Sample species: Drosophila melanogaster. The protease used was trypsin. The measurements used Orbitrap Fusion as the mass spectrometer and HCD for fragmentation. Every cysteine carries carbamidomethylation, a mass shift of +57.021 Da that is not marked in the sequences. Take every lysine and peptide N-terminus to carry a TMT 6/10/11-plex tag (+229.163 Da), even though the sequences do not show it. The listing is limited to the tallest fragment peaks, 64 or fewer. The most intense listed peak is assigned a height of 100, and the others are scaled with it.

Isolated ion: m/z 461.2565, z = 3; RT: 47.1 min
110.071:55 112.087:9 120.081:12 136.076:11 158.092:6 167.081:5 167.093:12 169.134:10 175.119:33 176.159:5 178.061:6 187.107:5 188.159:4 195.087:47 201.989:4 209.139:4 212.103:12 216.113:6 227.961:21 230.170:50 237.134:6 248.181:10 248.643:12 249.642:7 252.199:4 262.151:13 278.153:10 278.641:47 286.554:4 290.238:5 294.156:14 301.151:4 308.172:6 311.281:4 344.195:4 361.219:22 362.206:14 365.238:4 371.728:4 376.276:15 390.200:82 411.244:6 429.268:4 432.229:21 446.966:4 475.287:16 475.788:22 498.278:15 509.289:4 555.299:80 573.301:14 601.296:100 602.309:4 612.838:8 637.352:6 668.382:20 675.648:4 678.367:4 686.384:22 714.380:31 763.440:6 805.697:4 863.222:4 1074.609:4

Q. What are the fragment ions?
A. 175.119 is y1; 262.151 is y2; 361.219 is y3; 498.278 is y4; 249.642 is y4 2+; 555.299 is y5; 278.153 is y5 2+; 668.382 is y6; 390.200 is b1; 601.296 is b3; 714.380 is b4; 158.092 is y1-NH3; 344.195 is y3-NH3; 362.206 is a1; 573.301 is a3; 686.384 is a4; 167.093 is internal GH-CO; 187.107 is internal VS; 195.087 is internal GH; 209.139 is internal HV-CO; 212.103 is internal PN; 237.134 is internal HV; 294.156 is internal GHV; 308.172 is internal IGH; 110.071 is H immonium; 112.087 is R-NH3 immonium; 230.170 is cleaved tag

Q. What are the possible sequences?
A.
1. CPNLIGHVSR, very strong

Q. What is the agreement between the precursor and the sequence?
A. The calculated m/z is 461.2572, so the error is -1.6 ppm.